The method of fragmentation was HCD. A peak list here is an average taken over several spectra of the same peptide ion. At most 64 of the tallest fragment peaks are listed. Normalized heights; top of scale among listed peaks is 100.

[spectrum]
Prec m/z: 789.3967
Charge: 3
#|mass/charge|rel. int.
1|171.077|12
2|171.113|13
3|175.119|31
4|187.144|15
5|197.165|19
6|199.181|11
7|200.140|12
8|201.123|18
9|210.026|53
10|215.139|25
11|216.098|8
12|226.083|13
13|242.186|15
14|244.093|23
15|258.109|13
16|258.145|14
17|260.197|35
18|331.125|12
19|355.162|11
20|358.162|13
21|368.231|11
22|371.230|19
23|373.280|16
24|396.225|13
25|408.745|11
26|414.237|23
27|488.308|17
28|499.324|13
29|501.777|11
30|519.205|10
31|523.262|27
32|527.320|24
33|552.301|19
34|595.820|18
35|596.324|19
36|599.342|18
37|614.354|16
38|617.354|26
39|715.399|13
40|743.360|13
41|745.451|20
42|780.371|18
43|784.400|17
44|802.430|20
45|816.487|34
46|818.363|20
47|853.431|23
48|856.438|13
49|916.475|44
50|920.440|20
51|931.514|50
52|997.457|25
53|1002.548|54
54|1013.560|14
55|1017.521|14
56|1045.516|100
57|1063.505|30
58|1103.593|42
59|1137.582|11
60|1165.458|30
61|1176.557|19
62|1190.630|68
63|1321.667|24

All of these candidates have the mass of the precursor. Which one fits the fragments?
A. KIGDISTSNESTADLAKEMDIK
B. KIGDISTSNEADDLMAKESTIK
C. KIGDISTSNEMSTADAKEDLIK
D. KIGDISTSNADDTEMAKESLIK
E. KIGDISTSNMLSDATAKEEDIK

C

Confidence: near certain, 99%
What each peak is: 260.20 [y2], 373.28 [y3], 187.14 [y3^2], 488.31 [y4], 617.35 [y5], 745.45 [y6], 816.49 [y7], 408.75 [y7^2], 931.51 [y8], 1002.55 [y9], 501.78 [y9^2], 1103.59 [y10], 552.30 [y10^2], 1190.63 [y11], 595.82 [y11^2], 1321.67 [y12], 920.44 [y17^2], 242.19 [b2], 414.24 [b4], 527.32 [b5], 614.35 [b6], 715.40 [b7], 802.43 [b8], 916.48 [b9], 1045.52 [b10], 523.26 [b10^2], 1176.56 [b11], 997.46 [b19^2], 599.34 [y5-H2O], 396.23 [b4-H2O], 499.32 [a5], 1017.52 [a10], 171.11 [IG internal], 200.14 [AK internal], 201.12 [IS internal], 216.10 [NE-CO internal], 226.08 [NE-H2O internal], 244.09 [NE internal], 258.11 [ADA internal], 258.15 [KE internal], 331.13 [SNE internal], 358.16 [EDL internal], 596.32 [y11^2 13C]